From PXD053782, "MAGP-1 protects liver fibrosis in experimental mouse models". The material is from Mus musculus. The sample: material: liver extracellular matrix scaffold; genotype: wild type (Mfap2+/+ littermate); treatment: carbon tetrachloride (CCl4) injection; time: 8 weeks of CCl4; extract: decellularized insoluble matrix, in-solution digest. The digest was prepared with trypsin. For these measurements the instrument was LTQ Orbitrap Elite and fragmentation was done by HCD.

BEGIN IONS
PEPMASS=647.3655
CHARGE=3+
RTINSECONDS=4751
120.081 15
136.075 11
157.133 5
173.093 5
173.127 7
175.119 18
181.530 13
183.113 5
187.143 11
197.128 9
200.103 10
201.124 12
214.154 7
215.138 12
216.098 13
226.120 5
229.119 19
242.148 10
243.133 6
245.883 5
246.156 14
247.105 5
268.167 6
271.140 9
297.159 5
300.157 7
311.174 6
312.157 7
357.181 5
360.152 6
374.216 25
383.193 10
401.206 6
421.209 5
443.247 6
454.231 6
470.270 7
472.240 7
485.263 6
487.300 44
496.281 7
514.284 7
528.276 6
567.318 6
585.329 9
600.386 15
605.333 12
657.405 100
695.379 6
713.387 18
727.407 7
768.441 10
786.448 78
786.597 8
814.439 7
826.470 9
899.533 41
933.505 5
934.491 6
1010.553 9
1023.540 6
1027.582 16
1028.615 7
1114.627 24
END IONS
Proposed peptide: LN(deam)LTAAQLSQLEGLLQAR, probability 98%
PTMs: deamidation on N2
Chemical formula: C84H146N24O28
Calculated mass: 1939.0738 Da
Precursor error: +0.4 ppm
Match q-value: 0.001
Protein match: EMILIN-1 (Emilin1, Q99K41)
Protein positions: 561-578
Measured neutral mass: 1939.075 Da
Order not fixed by the main ion series: L1-N2, L3-T4
Fragment annotation:
657.405: y6
786.448: y7
487.300: y4
899.533: y8
374.216: y3
1114.627: y10
229.119: b2
175.119: y1
713.387: b7
1027.582: y9
600.386: y5
246.156: y2
216.098: SQ internal
215.138: LT internal
201.124: a2
187.143: LT-CO internal
200.103: AQ internal
242.148: QL internal
768.441: y7-H2O
197.128: LT-H2O internal
826.470: b8
585.329: b6
1010.553: y9-NH3
271.140: AAQ internal
496.281: b5-H2O
514.284: b5
300.157: LEG internal
470.270: y4-NH3
214.154: QL-CO internal
695.379: b7-H2O
1023.540: b10-H2O
401.206: N(deam)LTA internal
567.318: b6-H2O
443.247: b4
243.133: LE internal
173.093: TA internal